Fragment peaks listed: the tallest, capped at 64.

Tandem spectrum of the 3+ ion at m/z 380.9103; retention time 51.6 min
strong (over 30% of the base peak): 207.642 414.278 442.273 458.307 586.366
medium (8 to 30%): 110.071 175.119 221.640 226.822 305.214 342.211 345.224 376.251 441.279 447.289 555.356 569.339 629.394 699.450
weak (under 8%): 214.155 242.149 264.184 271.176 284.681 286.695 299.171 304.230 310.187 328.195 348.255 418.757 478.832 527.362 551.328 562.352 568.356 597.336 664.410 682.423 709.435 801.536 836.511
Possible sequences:
  [TMTpro]-HIQLGLR | 50%
  [TMTpro]-HLQIGIR | 50%
Identified fragments (top candidate): b1 at 442.273 | y5 at 586.366 | y4 at 458.307 | a1 at 414.278 | y5-NH3 at 569.339 | y3 at 345.224 | y6 at 699.450 | b1(2+) at 221.640 | y1 at 175.119 | immonium H at 110.071 | cleaved tag at 305.214 | b2 at 555.356 | b3(2+) at 342.211 | y4-NH3 at 441.279 | y3-NH3 at 328.195 | IQ internal at 242.149 | y2-NH3 at 271.176 | a2 at 527.362 | QLG internal at 299.171 | IQ-CO internal at 214.155 | y6-NH3 at 682.423

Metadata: Material from Bdellovibrio bacteriovorus HD100 was analysed. Sample conditions: strain: HD100 and K-12 MG1655; material: cell pellet; genotype: wild type; medium: Ca/HEPES buffer. Cleaved with trypsin. Measurements were performed with Orbitrap Fusion Lumos as the instrument.